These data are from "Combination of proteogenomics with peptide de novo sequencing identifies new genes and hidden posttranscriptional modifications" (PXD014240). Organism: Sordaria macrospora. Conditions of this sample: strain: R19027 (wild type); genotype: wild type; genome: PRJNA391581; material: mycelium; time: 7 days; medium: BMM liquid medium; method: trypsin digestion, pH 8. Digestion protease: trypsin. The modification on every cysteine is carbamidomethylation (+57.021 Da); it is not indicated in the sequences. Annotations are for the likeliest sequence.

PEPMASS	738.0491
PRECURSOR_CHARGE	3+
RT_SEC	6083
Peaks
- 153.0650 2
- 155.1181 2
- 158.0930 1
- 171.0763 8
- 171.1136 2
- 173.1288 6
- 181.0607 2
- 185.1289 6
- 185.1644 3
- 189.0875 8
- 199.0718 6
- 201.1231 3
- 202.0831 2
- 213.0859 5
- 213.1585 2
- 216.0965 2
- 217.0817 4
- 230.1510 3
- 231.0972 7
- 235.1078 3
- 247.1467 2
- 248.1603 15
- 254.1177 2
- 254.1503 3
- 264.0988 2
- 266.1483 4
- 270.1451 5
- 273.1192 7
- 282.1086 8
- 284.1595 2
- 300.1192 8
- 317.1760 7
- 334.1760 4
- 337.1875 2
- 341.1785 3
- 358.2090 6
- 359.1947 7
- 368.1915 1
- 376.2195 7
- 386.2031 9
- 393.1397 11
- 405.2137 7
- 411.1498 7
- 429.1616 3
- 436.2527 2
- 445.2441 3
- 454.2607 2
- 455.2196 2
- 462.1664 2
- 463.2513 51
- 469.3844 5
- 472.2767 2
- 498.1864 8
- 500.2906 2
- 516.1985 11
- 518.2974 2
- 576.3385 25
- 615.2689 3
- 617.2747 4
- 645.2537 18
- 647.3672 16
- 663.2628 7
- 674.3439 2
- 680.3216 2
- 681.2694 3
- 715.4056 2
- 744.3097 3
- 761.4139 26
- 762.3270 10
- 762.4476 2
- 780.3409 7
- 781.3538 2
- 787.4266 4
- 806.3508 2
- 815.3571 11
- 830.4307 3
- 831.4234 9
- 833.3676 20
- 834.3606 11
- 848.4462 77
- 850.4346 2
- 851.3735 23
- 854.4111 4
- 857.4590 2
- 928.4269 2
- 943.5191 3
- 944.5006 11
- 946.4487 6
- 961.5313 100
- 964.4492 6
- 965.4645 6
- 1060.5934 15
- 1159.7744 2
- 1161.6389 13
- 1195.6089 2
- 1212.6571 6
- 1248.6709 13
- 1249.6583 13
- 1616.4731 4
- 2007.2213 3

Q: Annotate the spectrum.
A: 961.5313 y9, 848.4462 y8, 463.2513 y4, 761.4139 y7, 576.3385 y5, 851.3735 b8, 833.3676 b8-H2O, 647.3672 y6, 248.1603 y2, 1060.5934 y10, 1161.6389 y11, 1248.6709 y12, 516.1985 b5-H2O, 944.5006 y9-NH3, 762.3270 b7-H2O, 386.2031 int(ISNA), 831.4234 y8-NH3, 300.1192 b3-H2O, 189.0875 a2, 780.3409 b7, 273.1192 int(SNA), 359.1947 y3-NH3, 663.2628 b6-H2O, 231.0972 int(TE), 376.2195 y3, 405.2137 int(SFVA), 185.1289 int(AI), 964.4492 b9, 173.1288 int(IS-CO), 358.2090 y3-H2O, 946.4487 b9-H2O, 199.0718 b2-H2O, 213.0859 int(TE-H2O), 334.1760 int(SFV), 217.0817 b2, 830.4307 y8-H2O, 201.1231 int(IS), 943.5191 y9-H2O, 445.2441 y4-H2O, 429.1616 b4-H2O, 681.2694 b6, 235.1078 int(SF), 185.1644 int(VI-CO), 230.1510 y2-H2O, 171.1136 int(VA), 216.0965 int(SQ), 202.0831 int(SN), 213.1585 int(VI)

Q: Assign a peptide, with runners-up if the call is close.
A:
- ESTESFVAISTVISNALSQTK: 99%

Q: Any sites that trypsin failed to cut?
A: No.

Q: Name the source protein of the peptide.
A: glutamate-5-semialdehyde dehydrogenase (SMACR_08386, A0A8S8ZL34), residues 158 to 178.

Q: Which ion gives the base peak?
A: That's y9 at m/z 961.5313, in other words the last 9 residues (ISNALSQTK), charge 1+.

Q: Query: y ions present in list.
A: y2, y3, y4, y5, y6, y7, y8, y9, y10, y11 and y12.